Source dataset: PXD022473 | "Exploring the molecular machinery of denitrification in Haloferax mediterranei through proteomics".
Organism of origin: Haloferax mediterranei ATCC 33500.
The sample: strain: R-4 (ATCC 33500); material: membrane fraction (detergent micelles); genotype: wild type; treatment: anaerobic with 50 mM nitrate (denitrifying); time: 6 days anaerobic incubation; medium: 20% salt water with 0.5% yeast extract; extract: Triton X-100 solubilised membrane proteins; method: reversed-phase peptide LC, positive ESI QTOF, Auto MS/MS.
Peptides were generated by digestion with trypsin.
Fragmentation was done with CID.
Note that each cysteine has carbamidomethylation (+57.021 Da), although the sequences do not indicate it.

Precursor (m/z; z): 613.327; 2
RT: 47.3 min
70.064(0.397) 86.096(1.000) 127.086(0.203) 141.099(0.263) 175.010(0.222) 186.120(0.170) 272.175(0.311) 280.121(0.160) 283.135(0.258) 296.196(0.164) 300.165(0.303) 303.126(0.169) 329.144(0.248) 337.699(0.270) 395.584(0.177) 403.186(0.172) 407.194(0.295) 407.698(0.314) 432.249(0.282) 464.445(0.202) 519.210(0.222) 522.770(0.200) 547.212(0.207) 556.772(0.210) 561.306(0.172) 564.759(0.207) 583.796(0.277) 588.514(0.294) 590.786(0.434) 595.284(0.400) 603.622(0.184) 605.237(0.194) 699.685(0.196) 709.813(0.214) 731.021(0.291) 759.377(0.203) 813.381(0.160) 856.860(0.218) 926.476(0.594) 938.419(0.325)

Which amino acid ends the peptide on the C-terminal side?
Arginine [R].

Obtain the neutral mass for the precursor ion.
It is 1224.639 Da, since (m/z − 1.00728) × 2 gives that value.

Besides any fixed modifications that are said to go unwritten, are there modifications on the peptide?
None.

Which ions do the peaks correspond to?
432.249 → y4
561.306 → y5
813.381 → y7
407.194 → y7²⁺
926.476 → y8
556.772 → y9²⁺
300.165 → b2
938.419 → b8
272.175 → a2
86.096 → immonium L/I

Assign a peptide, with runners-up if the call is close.
IWLHDESGLR
How sure: fairly high
Other possibilities: none found

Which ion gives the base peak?
Peak at m/z 86.096, assigned immonium L/I: the immonium ion of leucine or isoleucine.